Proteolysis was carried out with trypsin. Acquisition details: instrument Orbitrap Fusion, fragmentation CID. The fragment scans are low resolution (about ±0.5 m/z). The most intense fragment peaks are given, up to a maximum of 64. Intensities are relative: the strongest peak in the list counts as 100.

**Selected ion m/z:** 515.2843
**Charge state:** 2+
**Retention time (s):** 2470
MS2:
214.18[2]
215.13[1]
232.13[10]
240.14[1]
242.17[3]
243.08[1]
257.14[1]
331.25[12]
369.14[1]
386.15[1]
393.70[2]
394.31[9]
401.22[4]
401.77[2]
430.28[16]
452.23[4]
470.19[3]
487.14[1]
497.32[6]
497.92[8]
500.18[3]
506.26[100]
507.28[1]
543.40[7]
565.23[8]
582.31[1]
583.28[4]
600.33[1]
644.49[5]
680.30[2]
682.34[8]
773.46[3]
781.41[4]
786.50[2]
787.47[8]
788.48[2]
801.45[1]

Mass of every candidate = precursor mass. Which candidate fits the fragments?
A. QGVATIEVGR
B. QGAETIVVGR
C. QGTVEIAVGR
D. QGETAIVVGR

QGAETIVVGR, listed as B.

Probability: 0.99
Labelled peaks: [(232.13, "y2 +GR"), (331.25, "y3 +V"), (430.28, "y4 +V"), (543.40, "y5 +I"), (644.49, "y6 +T"), (773.46, "y7 +E"), (257.14, "b3 +QGA"), (386.15, "b4 +E"), (600.33, "b6 +TI"), (214.18, "y2-18"), (240.14, "b3-17"), (369.14, "b4-17"), (470.19, "b5-17"), (582.31, "b6-18"), (583.28, "b6-17"), (682.34, "b7-17"), (781.41, "b8-17"), (506.26, "prec-18^2+")]